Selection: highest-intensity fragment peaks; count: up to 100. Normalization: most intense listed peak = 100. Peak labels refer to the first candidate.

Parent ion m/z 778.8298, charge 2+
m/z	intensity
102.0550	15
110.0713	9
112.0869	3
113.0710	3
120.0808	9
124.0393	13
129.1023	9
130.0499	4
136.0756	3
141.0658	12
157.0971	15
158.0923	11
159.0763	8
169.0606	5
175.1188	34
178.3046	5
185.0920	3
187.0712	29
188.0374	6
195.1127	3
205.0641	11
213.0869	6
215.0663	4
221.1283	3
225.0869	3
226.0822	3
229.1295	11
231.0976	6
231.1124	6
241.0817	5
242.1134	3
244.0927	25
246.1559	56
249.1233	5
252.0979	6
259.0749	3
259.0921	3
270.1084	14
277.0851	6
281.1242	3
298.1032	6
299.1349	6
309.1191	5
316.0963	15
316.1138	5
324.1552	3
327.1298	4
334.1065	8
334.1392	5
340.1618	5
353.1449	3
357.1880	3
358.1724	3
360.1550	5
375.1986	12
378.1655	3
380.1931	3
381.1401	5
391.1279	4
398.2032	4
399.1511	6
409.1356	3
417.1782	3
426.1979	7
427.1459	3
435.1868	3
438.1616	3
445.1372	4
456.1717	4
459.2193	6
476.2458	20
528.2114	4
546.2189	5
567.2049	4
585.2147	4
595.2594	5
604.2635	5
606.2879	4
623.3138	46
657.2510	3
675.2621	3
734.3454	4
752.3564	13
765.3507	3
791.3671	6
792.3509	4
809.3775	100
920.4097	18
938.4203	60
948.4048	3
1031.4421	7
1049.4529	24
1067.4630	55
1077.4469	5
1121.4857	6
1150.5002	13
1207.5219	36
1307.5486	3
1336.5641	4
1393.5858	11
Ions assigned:
175.1188	y1
246.1559	y2
375.1986	y3
476.2458	y4
623.3138	y5
752.3564	y6
809.3775	y7
938.4203	y8
1067.4630	y9
157.0971	b2
158.0923	y1-NH3
229.1295	y2-NH3
357.1880	y3-H2O
358.1724	y3-NH3
459.2193	y4-NH3
606.2879	y5-NH3
734.3454	y6-H2O
791.3671	y7-H2O
792.3509	y7-NH3
920.4097	y8-H2O
1049.4529	y9-H2O
1150.5002	y10-CH4SO
1207.5219	y11-CH4SO
1336.5641	y12-CH4SO
1393.5858	y13-CH4SO
426.1979	b5-CH4SO
129.1023	a2
159.0763	int. GE-CO
169.0606	int. GE-H2O
187.0712	int. GE
205.0641	int. GM(+15.99)
213.0869	int. TE-H2O
221.1283	int. FT-CO
226.0822	int. GEG-H2O
231.0976	int. TE
231.1124	int. FT-H2O
241.0817	int. EE-H2O
244.0927	int. GEG
249.1233	int. FT
259.0749	int. M(+15.99)E-H2O
259.0921	int. EE
277.0851	int. M(+15.99)E
298.1032	int. EEG-H2O
316.0963	int. EGM(+15.99)-H2O
316.1138	int. EEG
334.1065	int. EGM(+15.99)
334.1392	int. GEF
360.1550	int. EFT-H2O
378.1655	int. EFT
391.1279	int. GEGM(+15.99)
435.1868	int. GEFT
102.0550	imm. E
112.0869	imm. R-NH3
120.0808	imm. F
Best hit: VGEGM(+15.99)EEGEFTEAR 99%
Mods: oxidation on M5
Formula: C63H97N17O27S
Theoretical neutral mass: 1555.6461 Da
Precursor error: -0.6 ppm
Explained intensity: 78%
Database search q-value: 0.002
Neutral mass: 1555.645 Da
Cleavage: one end was not made by the enzyme
Order not fixed by the main ion series: V1-G2, E3-M5

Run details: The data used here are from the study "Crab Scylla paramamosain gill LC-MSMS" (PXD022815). Sample source (organism): Scylla paramamosain. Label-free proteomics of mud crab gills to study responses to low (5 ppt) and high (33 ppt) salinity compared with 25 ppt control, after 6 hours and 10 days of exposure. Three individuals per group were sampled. Proteins were subjected to digestion with trypsin. Precursors were fragmented using HCD; instrument: Orbitrap Fusion Lumos.